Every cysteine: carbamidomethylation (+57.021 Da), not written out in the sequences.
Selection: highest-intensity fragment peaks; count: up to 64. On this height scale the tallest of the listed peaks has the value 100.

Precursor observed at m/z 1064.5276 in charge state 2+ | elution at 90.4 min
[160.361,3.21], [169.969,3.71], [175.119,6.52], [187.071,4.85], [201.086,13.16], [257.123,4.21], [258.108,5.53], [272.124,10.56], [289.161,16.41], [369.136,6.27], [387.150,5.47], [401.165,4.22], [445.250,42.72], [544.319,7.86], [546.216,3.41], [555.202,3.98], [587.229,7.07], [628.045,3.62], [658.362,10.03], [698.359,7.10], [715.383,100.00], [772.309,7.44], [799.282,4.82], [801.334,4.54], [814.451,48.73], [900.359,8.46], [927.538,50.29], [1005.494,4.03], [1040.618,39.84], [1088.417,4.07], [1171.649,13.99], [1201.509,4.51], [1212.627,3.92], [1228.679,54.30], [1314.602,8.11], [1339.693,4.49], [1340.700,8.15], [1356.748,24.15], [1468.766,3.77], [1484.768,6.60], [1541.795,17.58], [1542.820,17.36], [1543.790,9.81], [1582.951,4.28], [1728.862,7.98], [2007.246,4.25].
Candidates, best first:
1. AEAEGEGQQGMLLVGNVGVNR, 0.99
Elemental formula: C87H146N28O32S; Theoretical neutral mass: 2127.0379 Da; Precursor error: +1.3 ppm; Measured neutral mass: 2127.041 Da
Assignments: [(175.119, "y1"), (187.071, "int(EG)"), (201.086, "b2"), (257.123, "int(QQ)"), (258.108, "int(AEG)"), (272.124, "b3"), (289.161, "y2"), (387.150, "int(EAEG)"), (401.165, "b4"), (445.250, "y4"), (544.319, "y5"), (587.229, "b6"), (658.362, "y6"), (698.359, "y7-NH3"), (715.383, "y7"), (772.309, "b8"), (814.451, "y8"), (900.359, "b9"), (927.538, "y9"), (1040.618, "y10"), (1088.417, "b11"), (1171.649, "y11"), (1201.509, "b12"), (1228.679, "y12"), (1314.602, "b13"), (1356.748, "y13")]

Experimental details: Origin (species): Bacillus atrophaeus ATCC 9372. Recorded for this sample: strain: ATCC 9372; material: spores; extract: SDS-PAGE single band, trypsin digest. Digestion was done with trypsin. The mass spectrometer used for acquisition was Q Exactive HF.